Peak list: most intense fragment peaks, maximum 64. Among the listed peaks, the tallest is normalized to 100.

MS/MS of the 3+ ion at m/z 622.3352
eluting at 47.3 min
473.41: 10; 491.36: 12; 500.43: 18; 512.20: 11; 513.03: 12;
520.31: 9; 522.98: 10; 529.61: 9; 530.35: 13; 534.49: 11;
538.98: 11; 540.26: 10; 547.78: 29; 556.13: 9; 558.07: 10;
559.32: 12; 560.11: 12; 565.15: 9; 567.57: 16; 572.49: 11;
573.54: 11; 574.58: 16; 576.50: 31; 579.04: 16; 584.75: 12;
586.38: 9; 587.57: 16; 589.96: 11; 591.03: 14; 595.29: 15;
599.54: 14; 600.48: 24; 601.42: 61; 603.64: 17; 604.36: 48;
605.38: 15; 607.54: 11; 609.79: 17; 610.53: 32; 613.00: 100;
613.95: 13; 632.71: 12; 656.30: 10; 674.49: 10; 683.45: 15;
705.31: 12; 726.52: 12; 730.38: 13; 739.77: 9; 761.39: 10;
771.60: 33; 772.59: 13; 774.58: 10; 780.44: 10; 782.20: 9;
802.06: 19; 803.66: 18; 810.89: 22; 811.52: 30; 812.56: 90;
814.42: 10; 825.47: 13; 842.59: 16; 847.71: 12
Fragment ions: y4 at 500.43, y5 +T at 601.42, y7 +GI at 771.60, y8 +A at 842.59, y13++ at 726.52, y15++ +GD at 812.56, b7 at 780.44, b11++ at 576.50, b13++ +IT at 683.45, y7 M+1 at 772.59
Possible peptides: {"LKGDNHDQDAGITIVLR": "99%"}
Mods: none
Elemental formula: C79H133N25O27
Calculated mass: 1863.9803 Da
Error: +1.9 ppm
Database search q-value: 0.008

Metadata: Conditions of this sample: organism: groundwater microbial community; material: filtered groundwater biomass; setting: high-CO2 cold-water geyser groundwater; extract: SDS protein extract, in-gel tryptic digest. Digestion enzyme: trypsin. Setup: LTQ Orbitrap Elite, CID. Fragment tolerance: 0.5 m/z.